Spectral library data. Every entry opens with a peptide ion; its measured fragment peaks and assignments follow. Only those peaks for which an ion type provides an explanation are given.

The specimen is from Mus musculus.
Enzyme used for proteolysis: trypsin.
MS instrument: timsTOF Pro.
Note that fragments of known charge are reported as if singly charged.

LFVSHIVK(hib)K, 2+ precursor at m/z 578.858
	233.1650   15 [a2]
	261.1618   14 [b2]
	361.2465   13 [y2]
	399.2425   10 [y6(2+)]
	460.3105   14 [y3]
	573.4001   16 [y4]
	697.4005   20 [b6]
	710.4586   31 [y5]
	796.4713   14 [b7]
	797.4879   101 [y6]
	896.5550   139 [y7]
	1010.6118   19 [b8]
	1043.6260   66 [y8]
	1156.7080   999 [p]
Est. probability: 90%